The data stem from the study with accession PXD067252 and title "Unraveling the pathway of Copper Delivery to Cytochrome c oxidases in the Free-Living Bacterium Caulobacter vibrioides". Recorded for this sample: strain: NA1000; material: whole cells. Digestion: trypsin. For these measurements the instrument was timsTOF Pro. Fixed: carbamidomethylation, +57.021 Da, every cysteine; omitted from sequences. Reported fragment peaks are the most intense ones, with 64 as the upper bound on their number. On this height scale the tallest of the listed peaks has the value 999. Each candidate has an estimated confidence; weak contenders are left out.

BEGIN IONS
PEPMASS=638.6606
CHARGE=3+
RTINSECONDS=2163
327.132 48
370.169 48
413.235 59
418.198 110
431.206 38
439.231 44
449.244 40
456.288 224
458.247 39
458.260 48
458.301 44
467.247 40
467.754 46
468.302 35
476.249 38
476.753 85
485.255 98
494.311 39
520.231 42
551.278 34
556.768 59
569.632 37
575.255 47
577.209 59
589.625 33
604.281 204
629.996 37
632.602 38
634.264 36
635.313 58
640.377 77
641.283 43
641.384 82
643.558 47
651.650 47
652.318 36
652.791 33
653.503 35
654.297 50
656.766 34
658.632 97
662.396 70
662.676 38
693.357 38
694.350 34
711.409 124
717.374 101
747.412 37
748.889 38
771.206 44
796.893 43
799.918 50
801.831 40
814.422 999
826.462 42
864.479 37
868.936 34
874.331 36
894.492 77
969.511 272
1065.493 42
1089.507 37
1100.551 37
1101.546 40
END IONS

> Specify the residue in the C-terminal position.
R = arginine.

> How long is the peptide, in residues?
A total of 17 residues.

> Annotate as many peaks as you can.
y3 +QDR (418.198), y4 +W (604.281), y5 +L (717.374), y6 +P (814.422), y9 +SGM (1089.507), b4 (456.288), b6 +PS (640.377), b7 +A (711.409), b8++ +N (413.235), b10 +SG (969.511), b10++ (485.255), b11 +M (1100.551), b14++ +PLW (748.889), b9-H2O (894.492), b10-H2O++ (476.249), b10-NH3++ (476.753), internal-PSAN (370.169), b11 isotope (1101.546)

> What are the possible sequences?
RSIVPSANSGMPLWQDR
Confidence: confident

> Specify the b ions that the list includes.
b4, b6, b7, b8, b10, b11 and b14.